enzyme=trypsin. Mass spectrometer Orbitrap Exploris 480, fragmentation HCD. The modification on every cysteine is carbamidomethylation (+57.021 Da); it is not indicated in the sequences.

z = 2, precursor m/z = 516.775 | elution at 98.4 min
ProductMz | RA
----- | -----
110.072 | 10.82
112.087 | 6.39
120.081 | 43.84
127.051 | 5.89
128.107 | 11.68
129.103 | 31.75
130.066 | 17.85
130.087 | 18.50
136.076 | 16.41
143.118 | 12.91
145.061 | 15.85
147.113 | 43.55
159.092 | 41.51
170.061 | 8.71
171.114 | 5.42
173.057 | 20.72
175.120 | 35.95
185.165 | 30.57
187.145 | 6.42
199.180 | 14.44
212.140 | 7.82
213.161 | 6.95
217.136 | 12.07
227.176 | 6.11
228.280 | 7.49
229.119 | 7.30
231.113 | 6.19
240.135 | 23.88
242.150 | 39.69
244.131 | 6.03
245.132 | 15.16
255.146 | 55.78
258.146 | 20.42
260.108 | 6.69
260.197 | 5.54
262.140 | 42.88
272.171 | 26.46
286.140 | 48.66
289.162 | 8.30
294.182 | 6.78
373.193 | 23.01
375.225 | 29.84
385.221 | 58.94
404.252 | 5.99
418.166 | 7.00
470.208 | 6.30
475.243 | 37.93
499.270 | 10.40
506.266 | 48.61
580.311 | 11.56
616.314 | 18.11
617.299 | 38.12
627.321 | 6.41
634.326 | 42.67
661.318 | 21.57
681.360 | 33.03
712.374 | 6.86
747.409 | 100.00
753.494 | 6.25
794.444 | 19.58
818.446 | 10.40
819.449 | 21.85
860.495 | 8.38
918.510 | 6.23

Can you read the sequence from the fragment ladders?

The neutral mass calculated from the precursor m/z 516.775 and charge 2+ is 1031.535 Da.

y ladder, starting at 19.018 for water plus a proton, read from the C-terminus:
y1 147.113: +128.095 = K
y2 262.140: +115.027 = D
y3 375.225: +113.085 = L/I
y4 506.266: +131.041 = M
y5 634.326: +128.060 = Q
y6 747.409: +113.083 = L/I
y7 860.495: +113.086 = L/I
Remainder from the last y ion to MH+: 172.05 = a gap that may be D + G (this step gives no order)

Start at 1.007 (a proton) and follow the b series from the N-terminus:
b2 173.057: +172.050 = a gap that may be D + G (this step gives no order)
b3 286.140: +113.083 = L/I

Combined: [172.050]LLQMLDK. These steps give only the mass of each gap. Mass does not tell L from I, so L stands for either.

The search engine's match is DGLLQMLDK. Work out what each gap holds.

Gap 172.050 -> DG (172.048)
Its calculated mass is 1031.532 Da, and the precursor gives 1031.535.

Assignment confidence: firm
Assigned peaks: 129.103 [y1-H2O], 130.087 [y1-NH3], 145.061 [a2], 147.113 [y1], 173.057 [b2], 244.131 [y2-H2O], 258.146 [a3], 262.140 [y2], 286.140 [b3], 373.193 [LQM internal], 375.225 [y3], 506.266 [y4], 616.314 [y5-H2O], 617.299 [y5-NH3], 634.326 [y5], 747.409 [y6], 860.495 [y7]